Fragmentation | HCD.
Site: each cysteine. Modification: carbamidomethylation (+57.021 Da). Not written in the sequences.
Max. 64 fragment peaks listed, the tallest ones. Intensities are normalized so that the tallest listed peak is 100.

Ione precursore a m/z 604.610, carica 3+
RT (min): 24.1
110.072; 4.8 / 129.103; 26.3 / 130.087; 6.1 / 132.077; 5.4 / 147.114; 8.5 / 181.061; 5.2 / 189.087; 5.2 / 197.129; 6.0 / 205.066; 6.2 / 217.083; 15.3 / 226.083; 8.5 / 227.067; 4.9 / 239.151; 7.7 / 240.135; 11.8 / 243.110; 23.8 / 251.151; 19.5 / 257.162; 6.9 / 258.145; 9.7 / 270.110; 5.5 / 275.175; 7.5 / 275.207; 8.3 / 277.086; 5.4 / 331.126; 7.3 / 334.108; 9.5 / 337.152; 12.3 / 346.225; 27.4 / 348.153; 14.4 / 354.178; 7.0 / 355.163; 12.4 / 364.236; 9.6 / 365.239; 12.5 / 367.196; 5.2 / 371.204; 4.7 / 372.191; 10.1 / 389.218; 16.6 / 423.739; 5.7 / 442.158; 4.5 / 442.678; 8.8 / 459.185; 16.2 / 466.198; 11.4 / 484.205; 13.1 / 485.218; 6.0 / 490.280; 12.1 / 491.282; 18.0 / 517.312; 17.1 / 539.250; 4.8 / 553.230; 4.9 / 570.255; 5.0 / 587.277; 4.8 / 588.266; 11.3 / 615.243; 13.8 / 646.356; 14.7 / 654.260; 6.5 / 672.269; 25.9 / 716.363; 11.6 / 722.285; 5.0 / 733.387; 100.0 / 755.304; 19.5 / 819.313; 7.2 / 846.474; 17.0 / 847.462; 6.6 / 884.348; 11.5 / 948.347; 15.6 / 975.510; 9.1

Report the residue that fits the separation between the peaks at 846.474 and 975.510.
Spacing 129.036 -> glutamate (E), residue mass 129.043.

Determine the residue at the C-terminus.
Lysine (K)

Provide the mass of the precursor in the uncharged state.
1810.808 Da. Working: subtract the proton mass 1.00728 from the m/z, then multiply by 3.

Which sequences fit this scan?
EDKEMGM(+15.99)EISENQKK
Confidence: 95%
Alternatives: none

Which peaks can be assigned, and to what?
y1 +K (147.114) | y2 +K (275.207) | y4 +NQ (517.312) | y5 +E (646.356) | y6 +S (733.387) | y6^2+ (367.196) | y7 +I (846.474) | y7^2+ (423.739) | y8 +E (975.510) | y1-H2O (129.103) | y1-NH3 (130.087) | y6-NH3 (716.363) | b2-H2O (227.067) | b3-H2O (355.163) | b4-H2O (484.205) | b5-H2O (615.243) | b6-H2O (672.269) | b7-H2O (819.313) | b8-H2O (948.347) | a2 (217.083) | int. GM(+15.99) (205.066) | int. KE-H2O (240.135) | int. NQ (243.110) | int. QK (257.162) | int. KE (258.145) | int. M(+15.99)E (277.086) | int. SEN (331.126) | int. GM(+15.99)E (334.108) | int. NQK (371.204) | int. SENQ (459.185)

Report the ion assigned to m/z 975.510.
m/z: 975.510 | Ion: y8 | Description: the last 8 residues (EISENQKK), charge 1+

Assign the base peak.
Identity of m/z 733.387: y6 - the last 6 residues (SENQKK), charge 1+.

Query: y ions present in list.
y1, y2, y4, y5, y6, y7 and y8.

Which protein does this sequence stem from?
Spermatogenesis-associated protein 13 (SPATA13, Q96N96), residues 565 to 579.